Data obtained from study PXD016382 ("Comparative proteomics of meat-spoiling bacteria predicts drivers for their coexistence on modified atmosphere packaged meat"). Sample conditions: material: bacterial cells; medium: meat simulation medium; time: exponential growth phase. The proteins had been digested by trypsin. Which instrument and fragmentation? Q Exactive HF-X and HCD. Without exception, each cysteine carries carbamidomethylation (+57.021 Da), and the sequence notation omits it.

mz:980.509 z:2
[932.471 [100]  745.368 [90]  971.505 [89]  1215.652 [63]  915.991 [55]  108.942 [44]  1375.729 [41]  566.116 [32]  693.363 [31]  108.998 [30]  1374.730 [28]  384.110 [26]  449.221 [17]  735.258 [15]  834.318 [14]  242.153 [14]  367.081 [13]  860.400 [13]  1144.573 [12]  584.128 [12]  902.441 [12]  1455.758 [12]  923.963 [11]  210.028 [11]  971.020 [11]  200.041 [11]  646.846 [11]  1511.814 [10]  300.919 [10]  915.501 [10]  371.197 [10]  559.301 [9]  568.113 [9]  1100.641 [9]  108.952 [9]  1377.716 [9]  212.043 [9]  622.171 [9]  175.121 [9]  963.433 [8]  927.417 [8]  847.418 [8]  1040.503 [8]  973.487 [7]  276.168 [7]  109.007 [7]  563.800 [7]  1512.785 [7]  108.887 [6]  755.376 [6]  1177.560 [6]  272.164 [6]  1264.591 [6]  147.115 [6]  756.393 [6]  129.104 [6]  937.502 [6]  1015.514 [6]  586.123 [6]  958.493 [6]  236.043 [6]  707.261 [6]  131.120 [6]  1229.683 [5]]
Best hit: EYRPQVTILN[+0.9840]GENAAAGR
Certainty: strong, 85%
Modified residues: deamidation on N10
Calculated monoisotopic mass: 1958.9810 Da
Explained intensity: 33%
Bonds covered: 7 of 17
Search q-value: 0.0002
Neutral mass: 1959.003 Da
Order not shown by the fragments: Y2-R3, P4-I8, G11-E12, N13-G17
Identified fragments: y1 at 175.12, b3 at 449.22, y6 at 559.30, y8 at 745.37, y9 at 860.40, y17^2 at 915.99, p-H2O^2 at 971.51, y10 at 973.49, b10 at 1215.65, y15 at 1511.81